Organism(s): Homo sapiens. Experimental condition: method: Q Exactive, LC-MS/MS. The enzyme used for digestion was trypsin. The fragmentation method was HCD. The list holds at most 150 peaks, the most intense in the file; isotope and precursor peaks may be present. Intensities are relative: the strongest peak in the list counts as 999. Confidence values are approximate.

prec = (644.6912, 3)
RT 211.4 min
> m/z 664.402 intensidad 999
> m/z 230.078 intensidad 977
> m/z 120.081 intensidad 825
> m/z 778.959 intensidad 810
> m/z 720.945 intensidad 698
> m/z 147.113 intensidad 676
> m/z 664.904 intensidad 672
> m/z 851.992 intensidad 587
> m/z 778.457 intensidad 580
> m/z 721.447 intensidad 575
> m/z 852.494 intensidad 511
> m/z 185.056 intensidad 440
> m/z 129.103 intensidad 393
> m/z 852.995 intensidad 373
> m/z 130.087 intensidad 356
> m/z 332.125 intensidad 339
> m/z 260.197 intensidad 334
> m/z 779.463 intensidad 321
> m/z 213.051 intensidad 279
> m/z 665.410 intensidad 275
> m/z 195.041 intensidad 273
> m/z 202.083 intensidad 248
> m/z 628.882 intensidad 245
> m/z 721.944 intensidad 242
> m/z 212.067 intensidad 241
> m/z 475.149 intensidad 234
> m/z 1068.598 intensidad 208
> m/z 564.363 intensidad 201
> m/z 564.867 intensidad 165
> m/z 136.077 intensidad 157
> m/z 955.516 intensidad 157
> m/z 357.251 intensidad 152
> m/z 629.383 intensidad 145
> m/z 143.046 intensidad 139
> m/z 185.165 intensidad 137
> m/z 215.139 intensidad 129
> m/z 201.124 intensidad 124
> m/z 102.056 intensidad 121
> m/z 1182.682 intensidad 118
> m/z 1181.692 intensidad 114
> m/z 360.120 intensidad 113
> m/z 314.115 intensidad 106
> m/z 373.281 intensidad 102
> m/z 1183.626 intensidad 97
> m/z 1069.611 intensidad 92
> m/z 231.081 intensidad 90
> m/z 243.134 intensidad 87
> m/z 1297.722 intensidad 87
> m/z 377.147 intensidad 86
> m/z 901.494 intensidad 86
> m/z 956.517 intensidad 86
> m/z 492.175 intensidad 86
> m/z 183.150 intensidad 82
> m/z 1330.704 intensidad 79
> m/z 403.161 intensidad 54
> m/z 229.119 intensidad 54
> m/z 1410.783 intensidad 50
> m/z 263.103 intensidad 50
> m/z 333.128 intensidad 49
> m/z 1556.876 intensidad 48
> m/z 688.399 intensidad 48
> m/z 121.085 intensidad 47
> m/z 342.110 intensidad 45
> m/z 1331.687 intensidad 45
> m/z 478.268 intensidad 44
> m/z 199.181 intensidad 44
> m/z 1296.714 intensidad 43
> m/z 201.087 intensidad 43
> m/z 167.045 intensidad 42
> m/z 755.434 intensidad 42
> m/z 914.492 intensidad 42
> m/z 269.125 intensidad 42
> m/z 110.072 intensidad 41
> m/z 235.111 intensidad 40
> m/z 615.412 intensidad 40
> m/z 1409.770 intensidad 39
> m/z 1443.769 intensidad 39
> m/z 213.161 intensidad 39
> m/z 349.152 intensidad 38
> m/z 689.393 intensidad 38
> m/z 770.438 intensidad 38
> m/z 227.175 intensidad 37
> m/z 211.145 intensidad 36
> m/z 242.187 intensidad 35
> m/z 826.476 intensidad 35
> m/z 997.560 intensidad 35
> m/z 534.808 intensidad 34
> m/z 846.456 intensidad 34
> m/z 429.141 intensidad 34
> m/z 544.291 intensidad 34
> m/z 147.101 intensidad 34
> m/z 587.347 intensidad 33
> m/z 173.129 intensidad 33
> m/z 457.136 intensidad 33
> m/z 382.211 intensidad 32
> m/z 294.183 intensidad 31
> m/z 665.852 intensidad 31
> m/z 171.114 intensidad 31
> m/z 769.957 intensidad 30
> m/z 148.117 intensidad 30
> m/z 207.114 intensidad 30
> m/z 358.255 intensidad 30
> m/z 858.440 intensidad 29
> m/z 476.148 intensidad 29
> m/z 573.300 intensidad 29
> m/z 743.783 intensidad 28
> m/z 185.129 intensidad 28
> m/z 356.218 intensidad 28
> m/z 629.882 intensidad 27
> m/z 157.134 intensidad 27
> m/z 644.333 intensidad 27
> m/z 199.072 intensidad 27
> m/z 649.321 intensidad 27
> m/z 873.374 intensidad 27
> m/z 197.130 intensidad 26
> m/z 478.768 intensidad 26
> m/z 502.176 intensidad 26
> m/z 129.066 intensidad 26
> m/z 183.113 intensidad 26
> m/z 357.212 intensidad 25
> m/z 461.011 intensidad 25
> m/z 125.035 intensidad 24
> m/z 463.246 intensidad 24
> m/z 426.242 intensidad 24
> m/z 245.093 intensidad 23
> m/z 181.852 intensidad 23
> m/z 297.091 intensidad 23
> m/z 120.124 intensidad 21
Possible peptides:
* DNFDIAEGVRTVLELIK - 0.99
Chemical formula: C86H142N22O28
Calculated monoisotopic mass: 1931.0364 Da
Mass error: +8.0 ppm
Share of listed intensity explained: 74%
From protein: 2'-5'-oligoadenylate synthase 2 (OAS2, P29728)
Species: Homo sapiens
Measured neutral mass: 1931.052 Da
Order taken from the database: D1-N2, G8-V12, L13-E14
Assigned peaks: y1+ (147.11); y2+ (260.20); y3+ (373.28); y5+ (615.41); y10++ (564.36); y11++ (628.88); y12++ (664.40); y13++ (720.95); y14++ (778.46); y15++ (851.99); b2+ (230.08); b3+ (377.15); b4+ (492.18); y1-H2O+ (129.10); y1-NH3+ (130.09); y2-H2O+ (242.19); b2-H2O+ (212.07); b2-NH3+ (213.05); b3-NH3+ (360.12); b4-NH3+ (475.15); a2+ (202.08); a3+ (349.15); internal IA-CO (157.13); internal TV-CO (173.13); internal TV-H2O (183.11); internal IA (185.13); internal VL-CO (185.17); internal LI-CO (199.18); internal AE (201.09); internal TV (201.12); internal VL (213.16); internal LE-CO (215.14); internal LI (227.18); internal DI (229.12); internal LE (243.13); internal FD (263.10); internal LEL (356.22); imm(E) (102.06); imm(F) (120.08); imm(F) isotope (121.09); y1+ isotope (148.12); b2+ isotope (231.08); b4-NH3+ isotope (476.15); y10++ isotope (564.87); y11++ isotope (629.38); y11++ 2nd isotope (629.88); y12++ isotope (664.90); y12++ 2nd isotope (665.41); y13++ isotope (721.45); y13++ 2nd isotope (721.94); y14++ isotope (778.96); y14++ 2nd isotope (779.46); y15++ isotope (852.49); y15++ 2nd isotope (853.00)